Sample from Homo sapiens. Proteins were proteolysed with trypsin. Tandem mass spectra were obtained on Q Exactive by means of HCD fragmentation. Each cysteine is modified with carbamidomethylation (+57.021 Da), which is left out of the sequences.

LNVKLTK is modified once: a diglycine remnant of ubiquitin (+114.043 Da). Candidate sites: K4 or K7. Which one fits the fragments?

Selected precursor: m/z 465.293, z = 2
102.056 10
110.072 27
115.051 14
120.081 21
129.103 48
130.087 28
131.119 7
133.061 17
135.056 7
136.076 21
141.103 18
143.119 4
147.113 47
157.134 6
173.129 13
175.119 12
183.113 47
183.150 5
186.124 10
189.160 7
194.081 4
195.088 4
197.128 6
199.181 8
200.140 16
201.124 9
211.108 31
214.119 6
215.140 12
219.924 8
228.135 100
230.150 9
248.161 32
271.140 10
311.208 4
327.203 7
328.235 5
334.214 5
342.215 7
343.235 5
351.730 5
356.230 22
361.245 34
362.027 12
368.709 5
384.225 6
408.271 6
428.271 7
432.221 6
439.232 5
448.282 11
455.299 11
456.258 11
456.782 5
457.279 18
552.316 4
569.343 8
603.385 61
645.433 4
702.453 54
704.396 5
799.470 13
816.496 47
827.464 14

What is seen for y1 at 147.113, y2 at 248.161 and y3 at 361.245 fits K4 and does not fit K7. K4 bears the modification, and the peptide is LNVK(gg)LTK.

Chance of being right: 0.99
What each peak is:
147.113,y1
248.161,y2
361.245,y3
603.385,y4
702.453,y5
351.730,y5^2
816.496,y6
228.135,b2
327.203,b3
569.343,b4
129.103,y1-H2O
130.087,y1-NH3
230.150,y2-H2O
343.235,y3-H2O
799.470,y6-NH3
211.108,b2-NH3
552.316,b4-NH3
200.140,a2
456.782,p-NH3^2
186.124,int NV-CO
197.128,int LT-H2O
214.119,int NV
215.140,int LT
328.235,int K(gg)L-CO
342.215,int VK(gg)
356.230,int K(gg)L
455.299,int VK(gg)L
456.258,int NVK(gg)
457.279,int K(gg)LT